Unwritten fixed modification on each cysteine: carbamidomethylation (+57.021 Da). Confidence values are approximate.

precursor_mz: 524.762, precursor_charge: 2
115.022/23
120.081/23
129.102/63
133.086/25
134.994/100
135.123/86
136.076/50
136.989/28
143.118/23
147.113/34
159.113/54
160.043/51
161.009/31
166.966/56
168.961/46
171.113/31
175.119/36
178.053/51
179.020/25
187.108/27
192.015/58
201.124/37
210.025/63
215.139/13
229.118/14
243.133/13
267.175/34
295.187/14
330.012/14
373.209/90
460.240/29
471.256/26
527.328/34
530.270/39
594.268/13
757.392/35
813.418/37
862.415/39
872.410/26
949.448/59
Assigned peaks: 147.113 -> y1 +K | 373.209 -> y3 +PE | 460.240 -> y4 +S | 862.415 -> y8 | 949.448 -> y9 +S | 187.108 -> b2 +VS | 129.102 -> y1-H2O | 159.113 -> a2
Best hit: VSDSSLSPEK 99%
Elemental formula: C43H73N11O19; Calculated monoisotopic mass: 1047.5084 Da; Cleavages seen: 5 of 9; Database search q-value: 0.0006; Source protein: Telomere-associated protein RIF1 (Rif1, Q6PR54); Residues: 1677-1686; Organism: Mus musculus; Neutral mass: 1047.509 Da; Stretches of unproven order: D3-L6, P8-E9

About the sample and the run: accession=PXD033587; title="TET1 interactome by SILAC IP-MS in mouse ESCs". The sample derives from Mus musculus. Conditions of this sample: material: embryonic stem cells; silac mix: Tet1 FLAG IP (light) vs empty vector IP (heavy). Protein cleavage by trypsin. Spectra from LTQ Orbitrap Velos, fragmentation method HCD.